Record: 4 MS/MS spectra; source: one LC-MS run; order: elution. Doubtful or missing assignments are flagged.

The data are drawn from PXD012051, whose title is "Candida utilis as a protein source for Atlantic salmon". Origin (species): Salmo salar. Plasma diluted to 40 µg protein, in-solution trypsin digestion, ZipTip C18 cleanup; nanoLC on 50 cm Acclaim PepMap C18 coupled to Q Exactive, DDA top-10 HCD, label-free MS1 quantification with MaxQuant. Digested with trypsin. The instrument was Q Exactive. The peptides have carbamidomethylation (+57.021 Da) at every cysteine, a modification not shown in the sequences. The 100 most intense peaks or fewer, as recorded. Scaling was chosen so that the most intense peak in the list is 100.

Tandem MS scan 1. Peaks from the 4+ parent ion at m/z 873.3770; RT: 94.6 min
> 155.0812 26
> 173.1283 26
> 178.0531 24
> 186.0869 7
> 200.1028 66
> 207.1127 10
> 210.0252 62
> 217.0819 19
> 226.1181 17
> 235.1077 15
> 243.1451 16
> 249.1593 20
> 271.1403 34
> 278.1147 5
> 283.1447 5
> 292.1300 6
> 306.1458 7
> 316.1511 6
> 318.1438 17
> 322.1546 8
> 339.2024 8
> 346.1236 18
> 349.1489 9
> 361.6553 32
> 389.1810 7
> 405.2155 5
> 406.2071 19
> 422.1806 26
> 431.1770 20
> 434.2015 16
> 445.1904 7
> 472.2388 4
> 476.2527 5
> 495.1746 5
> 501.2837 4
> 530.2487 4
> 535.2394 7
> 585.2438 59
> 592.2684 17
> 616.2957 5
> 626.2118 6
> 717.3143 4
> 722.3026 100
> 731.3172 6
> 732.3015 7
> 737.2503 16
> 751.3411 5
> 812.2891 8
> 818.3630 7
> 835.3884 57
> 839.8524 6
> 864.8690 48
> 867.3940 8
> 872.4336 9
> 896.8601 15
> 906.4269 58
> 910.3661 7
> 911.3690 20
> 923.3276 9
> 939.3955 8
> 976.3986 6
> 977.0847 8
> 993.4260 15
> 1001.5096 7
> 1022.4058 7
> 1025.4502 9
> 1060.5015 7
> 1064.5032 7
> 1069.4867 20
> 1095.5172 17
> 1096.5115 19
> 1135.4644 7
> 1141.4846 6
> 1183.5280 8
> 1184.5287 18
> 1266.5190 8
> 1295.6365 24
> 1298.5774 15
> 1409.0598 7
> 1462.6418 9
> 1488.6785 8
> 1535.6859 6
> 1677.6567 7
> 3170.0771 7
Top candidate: GAAAYLQSGNDDHWVIDTDYDNYAIHYSCR
Posterior probability: 0.99
Lower-ranked matches: none found
Calculated mass: 3489.4956 Da | Mass error: -4.8 ppm | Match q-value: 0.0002 | Measured neutral mass: 3489.479 Da | Order taken from the database: G1-A3, L6-Q7, S8-I16, D17-D19, Y20-D21, S28-R30
Annotation: 422.1806 is y3 | 585.2438 is y4 | 722.3026 is y5 | 361.6553 is y5++ | 835.3884 is y6 | 906.4269 is y7 | 1069.4867 is y8 | 535.2394 is y8++ | 1183.5280 is y9 | 592.2684 is y9++ | 731.3172 is y11++ | 896.8601 is y14++ | 939.3955 is y23+++ | 200.1028 is b3 | 271.1403 is b4 | 434.2015 is b5 | 818.3630 is y6-NH3 | 243.1451 is a4 | 406.2071 is a5 | 207.1127 is int AY-CO | 217.0819 is int DT | 235.1077 is int AY | 278.1147 is int NY | 306.1458 is int AAY | 349.1489 is int NYA | 405.2155 is int YLQ | 445.1904 is int IDTD | 476.2527 is int AYLQ | 495.1746 is int DTDY

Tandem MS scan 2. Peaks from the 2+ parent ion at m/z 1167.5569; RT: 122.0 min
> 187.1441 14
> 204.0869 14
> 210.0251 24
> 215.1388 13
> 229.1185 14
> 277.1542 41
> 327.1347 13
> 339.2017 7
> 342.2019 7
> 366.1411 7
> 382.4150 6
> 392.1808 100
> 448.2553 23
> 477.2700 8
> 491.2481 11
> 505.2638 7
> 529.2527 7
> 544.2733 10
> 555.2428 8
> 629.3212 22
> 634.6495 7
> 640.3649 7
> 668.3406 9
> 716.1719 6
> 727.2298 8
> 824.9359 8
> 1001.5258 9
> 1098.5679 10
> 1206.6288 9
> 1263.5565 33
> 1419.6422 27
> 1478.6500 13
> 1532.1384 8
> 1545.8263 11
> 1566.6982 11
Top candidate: YLDIYVFGVGAEMNEEEINK via the M+1 peak
Posterior probability: 0.90
Lower-ranked matches: none found
Calculated mass: 2332.0933 Da | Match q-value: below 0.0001 | Measured neutral mass: 2333.099 Da (M+1 peak) | Order taken from the database: Y1-L2, Y5-V6, G8-V9, G10-K20
Annotation: 1263.5565 is y11 | 1419.6422 is y13 | 1566.6982 is y14 | 277.1542 is b2 | 392.1808 is b3 | 505.2638 is b4 | 477.2700 is a4 | 229.1185 is int LD | 342.2019 is int LDI | 491.2481 is int DIYV

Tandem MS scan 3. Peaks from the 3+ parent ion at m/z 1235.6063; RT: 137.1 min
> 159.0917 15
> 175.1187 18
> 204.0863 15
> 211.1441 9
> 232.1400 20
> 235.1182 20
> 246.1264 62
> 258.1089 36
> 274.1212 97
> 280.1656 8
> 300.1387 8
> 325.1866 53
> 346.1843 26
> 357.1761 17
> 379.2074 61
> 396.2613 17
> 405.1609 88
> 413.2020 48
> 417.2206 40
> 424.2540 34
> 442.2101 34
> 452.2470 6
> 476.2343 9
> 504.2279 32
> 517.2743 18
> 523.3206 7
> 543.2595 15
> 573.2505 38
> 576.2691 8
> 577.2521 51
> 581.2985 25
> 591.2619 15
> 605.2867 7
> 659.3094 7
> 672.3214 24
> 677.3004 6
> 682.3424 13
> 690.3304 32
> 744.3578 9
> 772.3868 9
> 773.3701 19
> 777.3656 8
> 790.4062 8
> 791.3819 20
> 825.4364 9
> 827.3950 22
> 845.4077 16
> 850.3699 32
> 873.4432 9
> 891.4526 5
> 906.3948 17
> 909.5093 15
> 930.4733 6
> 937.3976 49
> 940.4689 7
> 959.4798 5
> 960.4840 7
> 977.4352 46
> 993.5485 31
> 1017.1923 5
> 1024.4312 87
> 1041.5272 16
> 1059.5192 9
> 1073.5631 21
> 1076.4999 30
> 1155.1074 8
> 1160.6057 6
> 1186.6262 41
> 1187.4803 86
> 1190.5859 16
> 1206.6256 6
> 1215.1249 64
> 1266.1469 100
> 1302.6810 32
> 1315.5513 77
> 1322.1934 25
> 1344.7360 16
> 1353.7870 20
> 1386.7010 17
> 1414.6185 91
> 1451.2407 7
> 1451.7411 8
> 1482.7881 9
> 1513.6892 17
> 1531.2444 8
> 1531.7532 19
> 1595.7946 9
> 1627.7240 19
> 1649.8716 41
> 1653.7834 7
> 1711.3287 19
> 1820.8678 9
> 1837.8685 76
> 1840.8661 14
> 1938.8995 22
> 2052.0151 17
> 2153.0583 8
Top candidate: CIMVSVTPAP[Oxidation]SLDYTLTPLNVVQYSSCLCANGR via the M+2 peak
Posterior probability: 0.75
Lower-ranked matches: CIMVSVTP[Oxidation]APSLDYTLTPLNVVQYSSCLCANGR via the M+2 peak (0.15)
Localization is not certain.
Measured neutral mass: 3703.797 Da (M+2 peak)
Annotation (top candidate): 175.1187 is y1 | 232.1400 is y2 | 346.1843 is y3 | 417.2206 is y4 | 577.2521 is y5 | 850.3699 is y7 | 937.3976 is y8 | 1024.4312 is y9 | 1187.4803 is y10 | 1315.5513 is y11 | 1414.6185 is y12 | 1513.6892 is y13 | 1627.7240 is y14 | 1837.8685 is y16 | 1938.8995 is y17 | 2052.0151 is y18 | 2153.0583 is y19 | 274.1212 is b2 | 405.1609 is b3 | 504.2279 is b4 | 591.2619 is b5 | 690.3304 is b6 | 791.3819 is b7 | 959.4798 is b9 | 573.2505 is b5-H2O | 672.3214 is b6-H2O | 773.3701 is b7-H2O | 246.1264 is a2 | 476.2343 is a4 | 211.1441 is int PL | 325.1866 is int PLN | 424.2540 is int PLNV | 523.3206 is int PLNVV | 960.4840 is b9 M+1

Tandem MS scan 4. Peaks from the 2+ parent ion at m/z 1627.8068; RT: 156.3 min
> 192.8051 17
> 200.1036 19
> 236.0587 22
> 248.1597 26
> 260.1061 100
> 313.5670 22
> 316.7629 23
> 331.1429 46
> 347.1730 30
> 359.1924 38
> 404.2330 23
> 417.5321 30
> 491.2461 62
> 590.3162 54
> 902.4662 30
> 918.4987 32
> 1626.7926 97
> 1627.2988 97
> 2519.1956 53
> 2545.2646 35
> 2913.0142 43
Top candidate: MQAQFKPLADDLQAQMEQ[Deamidated]LFQTVVDQTK via the M+2 peak
Posterior probability: 0.30
Lower-ranked matches: MQAQFKPLADDLQAQ[Deamidated]MEQLFQTVVDQTK via the M+2 peak (0.25); MQAQFKPLADDLQ[Deamidated]AQMEQLFQTVVDQTK via the M+2 peak (0.25); MQAQFKPLADDLQAQMEQLFQTVVDQTK via the M+3 peak (0.10)
Either deamidation, or the instrument picked a heavier isotope.
Measured neutral mass: 3253.599 Da (M+2 peak)
Annotation (top candidate): 248.1597 is y2 | 491.2461 is y4 | 590.3162 is y5 | 918.4987 is y8 | 2519.1956 is y22 | 260.1061 is b2 | 331.1429 is b3 | 359.1924 is y3-NH3 | 1626.7926 is prec++ | 200.1036 is int QA | 347.1730 is int AQF | 1627.2988 is prec++ M+1